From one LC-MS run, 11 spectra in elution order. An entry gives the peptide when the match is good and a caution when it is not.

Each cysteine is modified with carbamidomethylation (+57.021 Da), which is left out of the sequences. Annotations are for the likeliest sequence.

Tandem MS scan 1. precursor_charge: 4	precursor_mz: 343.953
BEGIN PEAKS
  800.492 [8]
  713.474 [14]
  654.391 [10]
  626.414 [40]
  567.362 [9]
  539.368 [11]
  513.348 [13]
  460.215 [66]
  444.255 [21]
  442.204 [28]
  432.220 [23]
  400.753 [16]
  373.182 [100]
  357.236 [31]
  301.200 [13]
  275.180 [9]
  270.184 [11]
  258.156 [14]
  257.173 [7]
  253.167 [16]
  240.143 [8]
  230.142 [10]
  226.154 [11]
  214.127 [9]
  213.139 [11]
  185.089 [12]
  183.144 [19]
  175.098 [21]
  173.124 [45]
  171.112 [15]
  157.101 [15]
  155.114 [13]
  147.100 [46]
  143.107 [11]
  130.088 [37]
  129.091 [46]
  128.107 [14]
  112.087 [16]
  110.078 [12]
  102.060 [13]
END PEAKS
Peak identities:
  513.348 y4
  357.236 y6++ +SL
  800.492 y7 +S
  400.753 y7++
  258.156 b2 +RT
  373.182 b3 +D
  460.215 b4 +S
  130.088 y1-NH3
  240.143 b2-H2O
  442.204 b4-H2O
  432.220 a4
  444.255 internal SSLR
  112.087 R-NH3 immonium
Candidate peptides:
- RTDSLSSLRPIK 99%

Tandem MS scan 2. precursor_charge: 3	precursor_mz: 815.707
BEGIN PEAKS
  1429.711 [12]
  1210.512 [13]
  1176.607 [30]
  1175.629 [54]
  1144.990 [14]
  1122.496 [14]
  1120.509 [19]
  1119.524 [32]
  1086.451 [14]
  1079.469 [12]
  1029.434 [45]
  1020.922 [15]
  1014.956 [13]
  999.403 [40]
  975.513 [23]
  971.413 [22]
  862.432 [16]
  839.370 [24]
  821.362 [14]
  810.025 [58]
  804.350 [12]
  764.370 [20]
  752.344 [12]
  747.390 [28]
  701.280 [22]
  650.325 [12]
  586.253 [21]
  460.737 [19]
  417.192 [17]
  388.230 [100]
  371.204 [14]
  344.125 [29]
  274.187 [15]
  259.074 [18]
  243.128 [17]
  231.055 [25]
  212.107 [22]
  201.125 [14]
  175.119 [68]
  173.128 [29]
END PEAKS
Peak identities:
  175.119 y1 +R
  274.187 y2 +V
  388.230 y3 +N
  650.325 y5 +FD
  764.370 y6 +N
  460.737 y7++ +R
  1014.956 y17++
  1079.469 y18++ +E
  1144.990 y19++ +M
  417.192 b3 +RME
  752.344 b6 +FTS
  839.370 b7 +S
  999.403 b8 +C
  1210.512 b10 +PN
  1029.434 b17++
  1086.451 b18++ +N
  371.204 y3-NH3
  243.128 y4-H2O++
  1119.524 y9-NH3
  821.362 b7-H2O
  1020.922 b17-NH3++
  810.025 precursor-NH3+++
Candidate peptides:
- RMEFTSSCPNVSERNFDNVR 99%

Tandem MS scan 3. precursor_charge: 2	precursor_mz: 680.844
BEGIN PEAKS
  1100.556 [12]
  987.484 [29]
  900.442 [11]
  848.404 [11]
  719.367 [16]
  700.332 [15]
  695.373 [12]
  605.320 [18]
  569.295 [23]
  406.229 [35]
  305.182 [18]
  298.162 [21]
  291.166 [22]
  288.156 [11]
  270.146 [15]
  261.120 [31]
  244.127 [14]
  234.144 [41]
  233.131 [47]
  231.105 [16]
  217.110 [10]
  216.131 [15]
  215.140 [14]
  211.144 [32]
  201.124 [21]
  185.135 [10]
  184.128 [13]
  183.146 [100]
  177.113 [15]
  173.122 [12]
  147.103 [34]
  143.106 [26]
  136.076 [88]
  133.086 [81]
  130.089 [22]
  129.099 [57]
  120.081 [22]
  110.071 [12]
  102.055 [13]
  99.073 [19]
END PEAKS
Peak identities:
  234.144 y2 +SK
  305.182 y3 +A
  406.229 y4 +T
  569.295 y5 +Y
  700.332 y6 +M
  900.442 y8 +SL
  987.484 y9 +S
  1100.556 y10 +L
  261.120 b2 +YP
  216.131 y2-H2O
  288.156 y3-NH3
  233.131 a2
  136.076 Y immonium
Candidate peptides:
- YPLSSLMYTASK 99%
Likely co-fragmented peptide: EKGADFLVTEVENGGSLGSK, 3+, precursor 679.68. Ions: y3 291.166, y7 605.320, y8 719.367, y9 848.404

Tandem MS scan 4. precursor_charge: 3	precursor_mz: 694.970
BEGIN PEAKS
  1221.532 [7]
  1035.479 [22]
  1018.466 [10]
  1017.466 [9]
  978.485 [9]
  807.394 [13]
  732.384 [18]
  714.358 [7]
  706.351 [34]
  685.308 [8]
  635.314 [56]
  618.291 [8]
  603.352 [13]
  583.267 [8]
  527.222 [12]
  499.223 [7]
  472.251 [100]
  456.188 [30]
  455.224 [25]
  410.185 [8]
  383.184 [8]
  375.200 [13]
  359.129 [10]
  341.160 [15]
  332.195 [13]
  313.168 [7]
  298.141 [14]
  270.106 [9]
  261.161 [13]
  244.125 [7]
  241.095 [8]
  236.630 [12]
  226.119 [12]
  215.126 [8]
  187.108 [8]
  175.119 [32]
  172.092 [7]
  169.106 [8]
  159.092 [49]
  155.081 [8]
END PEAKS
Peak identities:
  175.119 y1 +R
  375.200 y3 +AE
  472.251 y4 +P
  236.630 y4++
  635.314 y5 +Y
  706.351 y6 +A
  807.394 y7 +T
  1035.479 y10 +GGN
  583.267 y16+++
  455.224 y4-NH3
  618.291 y5-NH3
  1017.466 y10-H2O
  1018.466 y10-NH3
  155.081 internal PG
  298.141 internal PAE
  341.160 internal PGW
  456.188 internal PGWD
  527.222 internal PGWDA
  159.092 W immonium
Candidate peptides:
- GDYPGWDAWGGNTAYPAER 90%

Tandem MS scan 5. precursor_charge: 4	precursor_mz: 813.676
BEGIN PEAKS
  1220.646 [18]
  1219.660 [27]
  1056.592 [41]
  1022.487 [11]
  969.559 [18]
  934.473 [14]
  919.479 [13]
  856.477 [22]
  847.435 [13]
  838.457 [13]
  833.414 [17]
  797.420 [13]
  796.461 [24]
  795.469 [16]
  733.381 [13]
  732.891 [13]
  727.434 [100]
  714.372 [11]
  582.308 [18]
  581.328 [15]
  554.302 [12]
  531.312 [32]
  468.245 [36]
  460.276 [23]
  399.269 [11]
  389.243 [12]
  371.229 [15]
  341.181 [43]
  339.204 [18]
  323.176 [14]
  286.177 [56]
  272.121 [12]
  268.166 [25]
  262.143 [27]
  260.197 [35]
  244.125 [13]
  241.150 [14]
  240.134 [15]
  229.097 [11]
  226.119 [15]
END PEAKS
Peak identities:
  260.197 y2 +LK
  389.243 y3 +E
  460.276 y4 +A
  531.312 y5 +A
  727.434 y7 +PV
  856.477 y8 +E
  969.559 y9 +L
  1056.592 y10 +S
  1219.660 y11 +Y
  286.177 b3 +SVV
  732.891 b14++
  371.229 y3-H2O
  838.457 y8-H2O
  268.166 b3-H2O
  339.204 internal PVAA
  341.181 internal PDK
  468.245 internal PVAAE
  581.328 internal PVAAEL
Candidate peptides:
- SVVLM(ox)SHLGRPDGVPMPDKYSLEPVAAELK 75%
- SVVLMSHLGRPDGVPM(ox)PDKYSLEPVAAELK 15%
The peaks do not settle the modification site.

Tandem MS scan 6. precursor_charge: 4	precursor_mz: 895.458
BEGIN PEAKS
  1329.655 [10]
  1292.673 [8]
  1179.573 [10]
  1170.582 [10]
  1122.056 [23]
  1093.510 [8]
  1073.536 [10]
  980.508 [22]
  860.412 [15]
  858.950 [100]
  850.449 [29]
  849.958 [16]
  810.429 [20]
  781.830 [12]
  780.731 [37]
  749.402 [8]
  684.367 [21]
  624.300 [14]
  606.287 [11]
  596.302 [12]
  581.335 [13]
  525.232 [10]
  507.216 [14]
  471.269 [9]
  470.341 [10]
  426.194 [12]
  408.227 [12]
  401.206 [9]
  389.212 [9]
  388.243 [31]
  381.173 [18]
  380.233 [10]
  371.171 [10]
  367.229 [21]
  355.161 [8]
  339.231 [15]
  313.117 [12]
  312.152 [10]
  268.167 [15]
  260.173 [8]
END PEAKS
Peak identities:
  388.243 y3 +GRR
  858.950 y16++
  980.508 y19++ +GSV
  1073.536 y21++ +GE
  1122.056 y22++ +P
  1170.582 y23++ +P
  780.731 y23+++
  810.429 b9
  1179.573 y10-NH3
  355.161 b4-H2O
  426.194 b5-H2O
  367.229 internal PIGV
  381.173 internal PPGE
Candidate peptides:
- SLDGAPIGVVDQSPPGEGSVPGPGVISYTTIQDGRR 60%

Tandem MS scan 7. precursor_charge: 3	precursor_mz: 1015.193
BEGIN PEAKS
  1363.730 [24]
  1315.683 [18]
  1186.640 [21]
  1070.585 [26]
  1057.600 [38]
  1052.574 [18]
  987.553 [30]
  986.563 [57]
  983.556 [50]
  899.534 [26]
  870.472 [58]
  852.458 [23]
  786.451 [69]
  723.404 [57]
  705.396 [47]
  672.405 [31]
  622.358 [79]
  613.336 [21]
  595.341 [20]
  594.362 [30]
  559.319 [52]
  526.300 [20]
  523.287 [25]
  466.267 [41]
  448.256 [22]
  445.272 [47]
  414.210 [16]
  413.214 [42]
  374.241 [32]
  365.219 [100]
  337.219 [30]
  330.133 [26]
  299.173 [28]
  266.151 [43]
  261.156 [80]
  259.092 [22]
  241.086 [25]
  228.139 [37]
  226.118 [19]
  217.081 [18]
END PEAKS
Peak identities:
  261.156 y2 +NK
  374.241 y3 +I
  445.272 y4 +A
  559.319 y5 +N
  672.405 y6 +L
  786.451 y7 +N
  899.534 y8 +I
  986.563 y9 +S
  1057.600 y10 +A
  1186.640 y11 +E
  1315.683 y12 +E
  466.267 b5
  723.404 b8 +VTG
  1070.585 b11 +VTF
  448.256 b5-H2O
  705.396 b8-H2O
  1052.574 b11-H2O
  217.081 internal SE
  259.092 internal EE
  266.151 internal PPA
  299.173 internal LNA
  365.219 internal VPPA
  413.214 internal NLNA
  523.287 internal PPAVTG
Candidate peptides:
- TVPPAVTGVTFLSGGQSEEEASINLNAINK 90%

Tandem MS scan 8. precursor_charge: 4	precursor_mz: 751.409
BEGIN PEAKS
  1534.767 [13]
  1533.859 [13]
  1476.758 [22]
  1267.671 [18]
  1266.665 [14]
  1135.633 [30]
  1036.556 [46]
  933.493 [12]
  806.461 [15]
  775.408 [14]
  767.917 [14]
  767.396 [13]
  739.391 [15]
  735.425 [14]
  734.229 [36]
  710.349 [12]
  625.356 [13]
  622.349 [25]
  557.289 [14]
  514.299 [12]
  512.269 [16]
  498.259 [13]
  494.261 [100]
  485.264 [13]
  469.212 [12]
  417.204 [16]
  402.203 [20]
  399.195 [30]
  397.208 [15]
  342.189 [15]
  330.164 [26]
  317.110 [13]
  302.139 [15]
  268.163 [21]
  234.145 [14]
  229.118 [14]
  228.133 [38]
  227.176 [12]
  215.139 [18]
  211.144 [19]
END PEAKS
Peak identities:
  234.145 y2 +SK
  397.208 y3 +Y
  494.261 y4 +P
  622.349 y5 +K
  806.461 y7 +AL
  1036.556 y9 +TE
  1135.633 y10 +V
  1266.665 y11 +M
  1533.859 y14 +GPL
  417.204 b4
  399.195 b4-H2O
  512.269 b5-H2O
  625.356 b6-H2O
  739.391 b7-H2O
  211.144 internal PL
  215.139 internal IT
  227.176 internal II
  228.133 internal IN
  229.118 internal DI
  268.163 internal LGP
  317.110 internal GGSD
  330.164 internal ITD
  1267.671 y11 isotope
Candidate peptides:
- SITDIINIGIGGSDLGPLMVTEALKPYSK 90%

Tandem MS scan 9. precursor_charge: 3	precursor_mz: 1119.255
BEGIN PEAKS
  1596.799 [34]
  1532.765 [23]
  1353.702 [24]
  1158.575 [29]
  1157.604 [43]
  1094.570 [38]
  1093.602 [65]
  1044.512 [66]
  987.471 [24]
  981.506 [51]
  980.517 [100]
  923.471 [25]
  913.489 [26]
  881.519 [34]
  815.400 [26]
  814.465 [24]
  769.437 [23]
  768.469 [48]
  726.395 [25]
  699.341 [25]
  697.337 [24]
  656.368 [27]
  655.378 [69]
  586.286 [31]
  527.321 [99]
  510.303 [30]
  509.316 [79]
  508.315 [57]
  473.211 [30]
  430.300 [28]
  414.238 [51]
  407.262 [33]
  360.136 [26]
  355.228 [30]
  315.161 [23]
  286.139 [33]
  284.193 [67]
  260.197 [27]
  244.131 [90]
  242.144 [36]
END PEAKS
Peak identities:
  260.197 y2 +LK
  407.262 y3 +F
  508.315 y4 +T
  1044.512 y10
  1157.604 y11 +I
  286.139 b3 +VAD
  414.238 b4 +K
  527.321 b5 +I
  655.378 b6 +Q
  768.469 b7 +L
  913.489 b16++
  980.517 y10-CH4SO
  1093.602 y11-CH4SO
  509.316 b5-H2O
  1596.799 b29-NH3++
  244.131 internal DK
Candidate peptides:
- VADKIQLINNM(ox)LDKVNEMIIGGGM(ox)AFTFLK 75%
- VADKIQLINNMLDKVNEM(ox)IIGGGM(ox)AFTFLK 15%
The peaks do not settle the modification site.

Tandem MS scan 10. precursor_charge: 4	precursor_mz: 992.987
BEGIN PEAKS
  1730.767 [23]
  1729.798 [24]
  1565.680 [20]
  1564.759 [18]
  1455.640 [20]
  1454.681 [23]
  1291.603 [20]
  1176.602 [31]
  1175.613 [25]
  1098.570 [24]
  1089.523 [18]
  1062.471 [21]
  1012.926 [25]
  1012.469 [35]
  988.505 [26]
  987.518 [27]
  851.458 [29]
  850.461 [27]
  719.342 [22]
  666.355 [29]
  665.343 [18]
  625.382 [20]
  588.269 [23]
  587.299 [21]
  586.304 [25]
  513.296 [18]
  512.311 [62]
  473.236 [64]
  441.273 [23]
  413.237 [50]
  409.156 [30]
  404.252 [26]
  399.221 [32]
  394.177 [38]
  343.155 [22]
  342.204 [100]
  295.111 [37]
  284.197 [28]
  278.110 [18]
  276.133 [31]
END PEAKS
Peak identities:
  404.252 y4
  850.461 y8
  987.518 y9 +H
  1175.613 y11 +ST
  342.204 b3 +VEI
  441.273 b4 +V
  512.311 b5 +A
  625.382 b6 +I
  1098.570 b10
  1564.759 y14-NH3
  284.197 internal IVA
  394.177 internal YMV
  409.156 internal NYM
  413.237 internal EIVA
  473.236 internal DPFI
  851.458 y8 isotope
Candidate peptides:
- VEIVAINDPFIDLNYMVYMFQYDSTHGKFNGTVK 90%

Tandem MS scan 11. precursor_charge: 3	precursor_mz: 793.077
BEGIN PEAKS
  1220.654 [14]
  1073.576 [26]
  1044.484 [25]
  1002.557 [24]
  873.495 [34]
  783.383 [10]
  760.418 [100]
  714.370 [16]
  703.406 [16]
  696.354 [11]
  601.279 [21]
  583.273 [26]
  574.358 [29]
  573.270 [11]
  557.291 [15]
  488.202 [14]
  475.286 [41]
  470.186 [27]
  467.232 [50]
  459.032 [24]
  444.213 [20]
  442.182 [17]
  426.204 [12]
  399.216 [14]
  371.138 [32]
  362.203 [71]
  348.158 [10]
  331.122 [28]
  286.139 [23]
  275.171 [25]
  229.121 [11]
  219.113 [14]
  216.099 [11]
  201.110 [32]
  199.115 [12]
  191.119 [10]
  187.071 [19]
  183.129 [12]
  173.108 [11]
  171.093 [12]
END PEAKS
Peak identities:
  362.203 y4
  475.286 y5 +L
  574.358 y6 +V
  760.418 y8 +AD
  229.121 b2 +LD
  1220.654 b12
  216.099 internal GSA
  286.139 internal ADV
Candidate peptides:
- LDTFRGVAFVGGFSYADVLGSAK 90%
Likely co-fragmented peptide: ESGDVLLSGADIFAELGEVISGAK, 3+, precursor 793.08. Ions: y3 275.171, b5 488.202, b6 601.279, b7 714.370, b11 1044.484

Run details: Sample: Mus musculus. The study asks how diabetes changes the retinal proteome and O-glycoproteome in mice. Retinas from streptozotocin-induced diabetic and vehicle-treated control mice were taken 12 weeks after injection and analysed by global GeLC-MS/MS proteomics, with a separate O-glycan enriched workflow. The sample: strain: C57BL/6J; material: retina; extract: global proteome (no glycan enrichment). Peptides were produced with trypsin as the protease. Acquired on LTQ Orbitrap Velos.